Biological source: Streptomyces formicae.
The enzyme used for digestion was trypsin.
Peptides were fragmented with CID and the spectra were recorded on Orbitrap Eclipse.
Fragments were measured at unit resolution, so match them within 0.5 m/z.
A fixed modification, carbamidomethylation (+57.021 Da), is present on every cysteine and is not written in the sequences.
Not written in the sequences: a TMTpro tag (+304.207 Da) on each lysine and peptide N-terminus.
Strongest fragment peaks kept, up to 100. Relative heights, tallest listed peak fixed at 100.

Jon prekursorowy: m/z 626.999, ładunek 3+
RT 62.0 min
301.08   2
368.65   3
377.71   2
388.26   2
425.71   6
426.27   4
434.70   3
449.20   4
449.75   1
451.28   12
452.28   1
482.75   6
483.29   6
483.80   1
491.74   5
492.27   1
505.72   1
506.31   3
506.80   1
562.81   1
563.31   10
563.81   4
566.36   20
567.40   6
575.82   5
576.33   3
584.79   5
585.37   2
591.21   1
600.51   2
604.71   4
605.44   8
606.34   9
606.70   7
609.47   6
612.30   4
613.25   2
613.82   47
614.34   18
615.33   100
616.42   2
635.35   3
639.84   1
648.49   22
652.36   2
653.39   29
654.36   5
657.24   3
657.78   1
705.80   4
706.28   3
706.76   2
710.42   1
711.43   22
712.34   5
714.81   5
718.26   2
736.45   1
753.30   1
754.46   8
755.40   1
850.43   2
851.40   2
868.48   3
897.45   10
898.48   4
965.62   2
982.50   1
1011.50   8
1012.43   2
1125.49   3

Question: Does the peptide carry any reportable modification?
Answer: No, none to report.

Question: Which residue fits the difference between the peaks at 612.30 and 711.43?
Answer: Difference 99.13, in line with valine (V) (residue mass 99.07).

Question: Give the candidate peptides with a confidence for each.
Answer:
1. GSYVWNNTSDK (prob. 99%)

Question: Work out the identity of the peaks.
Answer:
434.70 y5++
451.28 y1
452.28 y1 isotope
491.74 y6++
506.31 b6++
563.31 b7++
566.36 y2
567.40 y2 isotope
584.79 y7++
612.30 b3
613.25 b3 isotope
613.82 b8++
635.35 y3-H2O
648.49 b9-H2O++
653.39 y3
654.36 y3 isotope
705.80 b10-H2O++
711.43 b4
712.34 b4 isotope
714.81 b10++
754.46 y4
755.40 y4 isotope
868.48 y5
897.45 b5
898.48 b5 isotope
982.50 y6
1011.50 b6
1012.43 b6 isotope
1125.49 b7

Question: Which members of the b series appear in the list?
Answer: b3, b4, b5, b6, b7, b8 and b10.

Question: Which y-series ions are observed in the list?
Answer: y1, y2, y3, y4, y5, y6 and y7.